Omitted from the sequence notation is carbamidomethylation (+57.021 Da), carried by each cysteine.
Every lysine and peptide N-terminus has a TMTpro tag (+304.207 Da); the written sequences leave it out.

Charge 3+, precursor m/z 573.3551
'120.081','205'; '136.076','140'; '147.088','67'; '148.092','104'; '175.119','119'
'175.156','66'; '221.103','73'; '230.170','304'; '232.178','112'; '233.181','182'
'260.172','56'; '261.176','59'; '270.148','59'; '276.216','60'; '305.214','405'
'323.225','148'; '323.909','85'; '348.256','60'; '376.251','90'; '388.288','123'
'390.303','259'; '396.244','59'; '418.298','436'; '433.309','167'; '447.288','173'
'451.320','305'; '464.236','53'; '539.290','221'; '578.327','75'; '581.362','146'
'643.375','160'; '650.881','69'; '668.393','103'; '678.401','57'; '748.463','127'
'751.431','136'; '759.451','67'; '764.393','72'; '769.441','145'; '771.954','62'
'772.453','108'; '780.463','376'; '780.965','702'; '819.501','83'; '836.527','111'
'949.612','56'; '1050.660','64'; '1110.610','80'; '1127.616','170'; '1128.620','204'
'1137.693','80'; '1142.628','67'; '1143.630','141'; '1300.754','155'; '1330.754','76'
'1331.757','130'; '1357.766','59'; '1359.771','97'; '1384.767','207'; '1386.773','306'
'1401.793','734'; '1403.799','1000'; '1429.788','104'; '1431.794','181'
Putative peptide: IYSTLAGTRK (near certain)
PTMs: only the fixed ones | Calculated mass: 1717.0384 Da | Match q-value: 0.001 | Residues the ladder does not order: A6-R9
Ion assignments:
136.076: imm Y
305.214: tag ion
390.303: a1
418.298: b1
433.309: y1-H2O
451.320: y1
581.362: b2
650.881: y9++
668.393: b3
748.463: y4-NH3
751.431: b4-H2O
769.441: b4
819.501: y5-NH3
836.527: y5
949.612: y6
1050.660: y7
1137.693: y8
1300.754: y9

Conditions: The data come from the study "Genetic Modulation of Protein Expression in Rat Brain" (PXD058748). The biological material was derived from Rattus norvegicus. Brain proteomes of two parental rat strains and 29 HXB/BXH recombinant inbred strains were profiled by TMT-based proteomics to map genetic regulation of protein expression. Runs are fractions of pooled TMT-labelled samples, so individual strains are mixed within each run. Digestion protease: trypsin. The instrument in this experiment was Orbitrap Fusion; ions were fragmented by HCD.